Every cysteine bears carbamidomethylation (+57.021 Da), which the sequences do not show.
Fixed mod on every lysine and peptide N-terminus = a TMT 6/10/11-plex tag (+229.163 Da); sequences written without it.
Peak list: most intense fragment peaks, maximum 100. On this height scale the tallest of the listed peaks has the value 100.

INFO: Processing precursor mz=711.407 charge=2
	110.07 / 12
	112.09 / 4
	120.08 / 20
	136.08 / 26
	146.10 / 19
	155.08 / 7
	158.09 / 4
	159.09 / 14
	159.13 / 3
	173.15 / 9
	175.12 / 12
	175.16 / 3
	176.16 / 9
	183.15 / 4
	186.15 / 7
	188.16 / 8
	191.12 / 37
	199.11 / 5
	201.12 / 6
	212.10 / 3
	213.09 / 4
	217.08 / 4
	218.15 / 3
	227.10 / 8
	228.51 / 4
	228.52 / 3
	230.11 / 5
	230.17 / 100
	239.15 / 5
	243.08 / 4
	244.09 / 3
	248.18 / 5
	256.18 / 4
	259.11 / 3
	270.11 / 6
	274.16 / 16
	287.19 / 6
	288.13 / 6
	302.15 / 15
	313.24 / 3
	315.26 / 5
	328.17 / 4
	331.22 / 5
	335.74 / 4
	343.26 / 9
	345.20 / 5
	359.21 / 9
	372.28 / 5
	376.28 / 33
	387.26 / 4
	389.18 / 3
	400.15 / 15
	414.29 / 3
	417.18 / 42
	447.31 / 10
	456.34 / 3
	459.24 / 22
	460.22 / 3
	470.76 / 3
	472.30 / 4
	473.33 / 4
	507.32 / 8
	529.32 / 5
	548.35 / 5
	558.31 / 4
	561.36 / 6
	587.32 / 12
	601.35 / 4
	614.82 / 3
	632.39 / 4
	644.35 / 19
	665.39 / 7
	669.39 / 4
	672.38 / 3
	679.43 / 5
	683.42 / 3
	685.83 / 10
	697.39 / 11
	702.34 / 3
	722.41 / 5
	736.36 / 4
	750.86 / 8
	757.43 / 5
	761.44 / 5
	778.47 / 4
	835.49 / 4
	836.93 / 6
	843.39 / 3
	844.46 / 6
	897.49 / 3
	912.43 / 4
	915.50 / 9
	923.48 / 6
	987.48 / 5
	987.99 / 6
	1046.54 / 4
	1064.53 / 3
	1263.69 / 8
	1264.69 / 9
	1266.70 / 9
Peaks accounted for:
y1 +K: 376.28
y2 +M: 507.32
y4 +SA: 665.39
y5 +I: 778.47
b1 +G: 287.19
b3 +IE: 529.32
b4 +D: 644.35
b5 +I: 757.43
b6 +S: 844.46
b7 +A: 915.50
b8 +M: 1046.54
b7-H2O: 897.49
a2: 372.28
intact tag: 230.17
ID: GIEDISAMK
Conf.: 80%
Neutral mass: 1420.799 Da

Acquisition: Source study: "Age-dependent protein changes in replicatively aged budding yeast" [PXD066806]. The sample under study is from Saccharomyces cerevisiae. Sample details: strain: BY4743 (diploid); material: isolated nuclei. The peptides come from proteins digested with trypsin. Spectrometer: Q Exactive.